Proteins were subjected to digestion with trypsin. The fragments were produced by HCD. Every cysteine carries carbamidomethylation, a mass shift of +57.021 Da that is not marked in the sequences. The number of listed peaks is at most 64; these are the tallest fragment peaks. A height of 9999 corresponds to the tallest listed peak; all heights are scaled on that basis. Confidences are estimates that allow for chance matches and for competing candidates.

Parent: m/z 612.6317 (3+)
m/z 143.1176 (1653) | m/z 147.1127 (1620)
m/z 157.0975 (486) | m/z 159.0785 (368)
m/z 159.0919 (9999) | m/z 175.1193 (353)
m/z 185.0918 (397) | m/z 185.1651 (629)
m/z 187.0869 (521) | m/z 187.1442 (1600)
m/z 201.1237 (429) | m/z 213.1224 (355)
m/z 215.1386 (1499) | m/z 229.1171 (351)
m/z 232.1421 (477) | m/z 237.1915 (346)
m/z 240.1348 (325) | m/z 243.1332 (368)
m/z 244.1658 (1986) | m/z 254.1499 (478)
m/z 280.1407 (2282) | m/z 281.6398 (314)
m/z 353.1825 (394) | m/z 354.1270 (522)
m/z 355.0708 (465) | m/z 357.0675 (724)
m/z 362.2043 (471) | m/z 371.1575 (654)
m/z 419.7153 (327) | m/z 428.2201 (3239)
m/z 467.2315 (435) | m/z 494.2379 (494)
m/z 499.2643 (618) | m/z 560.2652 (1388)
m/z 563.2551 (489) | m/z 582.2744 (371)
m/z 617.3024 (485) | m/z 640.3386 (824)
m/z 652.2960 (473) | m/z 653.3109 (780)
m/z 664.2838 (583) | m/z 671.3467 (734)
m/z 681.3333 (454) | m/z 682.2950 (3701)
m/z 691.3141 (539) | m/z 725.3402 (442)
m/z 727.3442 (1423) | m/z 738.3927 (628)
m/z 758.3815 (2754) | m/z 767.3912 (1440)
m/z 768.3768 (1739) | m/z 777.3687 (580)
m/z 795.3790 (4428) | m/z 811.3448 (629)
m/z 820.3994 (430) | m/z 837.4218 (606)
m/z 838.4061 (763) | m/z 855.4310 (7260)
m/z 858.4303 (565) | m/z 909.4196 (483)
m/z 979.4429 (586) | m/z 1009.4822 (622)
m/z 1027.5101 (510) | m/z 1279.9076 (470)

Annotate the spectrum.
* 147.1127 = y1
* 362.2043 = y3
* 499.2643 = y4
* 671.3467 = y6
* 758.3815 = y7
* 855.4310 = y8
* 428.2201 = y8^2
* 280.1407 = b3
* 682.2950 = b6
* 795.3790 = b7
* 837.4218 = y8-H2O
* 838.4061 = y8-NH3
* 664.2838 = b6-H2O
* 777.3687 = b7-H2O
* 157.0975 = internal PS-CO
* 159.0785 = internal SA
* 185.0918 = internal PS
* 201.1237 = internal DL-CO
* 229.1171 = internal DL
* 494.2379 = internal PSATH
* 159.0919 = immonium W

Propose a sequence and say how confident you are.
AAHWTDLWPSATHSQK - near certain

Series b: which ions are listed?
b3, b6 and b7.

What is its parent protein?
Pyruvate dehydrogenase E1 component (B9G79_16325, A0A1Z3NC53, Bdellovibrio bacteriovorus), residues 922 to 937.